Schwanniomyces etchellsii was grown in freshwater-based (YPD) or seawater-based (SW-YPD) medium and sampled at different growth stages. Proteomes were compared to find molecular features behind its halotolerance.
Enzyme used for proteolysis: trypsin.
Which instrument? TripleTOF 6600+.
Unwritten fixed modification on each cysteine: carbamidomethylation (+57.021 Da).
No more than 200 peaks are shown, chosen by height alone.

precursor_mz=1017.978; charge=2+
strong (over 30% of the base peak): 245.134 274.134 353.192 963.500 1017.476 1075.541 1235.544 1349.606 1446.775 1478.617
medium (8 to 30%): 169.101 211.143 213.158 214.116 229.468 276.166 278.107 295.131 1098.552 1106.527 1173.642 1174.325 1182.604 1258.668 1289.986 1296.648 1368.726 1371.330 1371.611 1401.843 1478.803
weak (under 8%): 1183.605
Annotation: 276.166 [y2], 1075.541 [y9], 1235.544 [y10], 1349.606 [y11], 1478.617 [y12]
Proposed peptide: LCIGIENCDDLIDDLTR (high, 90%)
Modifications: only the fixed ones
Calculated mass: 2033.9398 Da
Matched intensity: 27%
Bond coverage: 5 of 16
Measured neutral mass: 2033.941 Da
Stretches of unproven order: L1-I5, D9-L15, T16-R17